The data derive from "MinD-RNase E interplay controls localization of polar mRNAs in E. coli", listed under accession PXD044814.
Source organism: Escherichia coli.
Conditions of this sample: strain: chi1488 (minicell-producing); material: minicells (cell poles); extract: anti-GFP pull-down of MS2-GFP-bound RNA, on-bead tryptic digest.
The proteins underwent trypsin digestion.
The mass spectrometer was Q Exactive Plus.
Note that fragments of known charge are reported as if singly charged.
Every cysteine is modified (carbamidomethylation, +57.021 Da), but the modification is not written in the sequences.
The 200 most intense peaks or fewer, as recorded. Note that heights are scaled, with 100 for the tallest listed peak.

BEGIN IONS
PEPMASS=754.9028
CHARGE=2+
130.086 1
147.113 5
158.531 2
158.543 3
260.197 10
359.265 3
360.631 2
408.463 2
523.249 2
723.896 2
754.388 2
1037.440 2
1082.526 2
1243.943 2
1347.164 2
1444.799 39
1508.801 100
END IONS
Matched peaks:
y1+	147.11
y2+	260.20
y3+	359.27
b10+	1037.44
y1-NH3+	130.09
p+	1508.80
Peptide matches:
- ASTAM[+15.9949]EKSNTIVLK, probability 90%
Modifications: oxidation on M5
Mass error: -0.4 ppm
Intensity explained: 67%
Bond coverage: 4 of 13
From protein: Large ribosomal subunit protein uL23 (rplW, P0ADZ2)
Location: 20-33
Taxon: Escherichia coli
Observed mass: 1507.791 Da
Order not shown by the fragments: A1-T10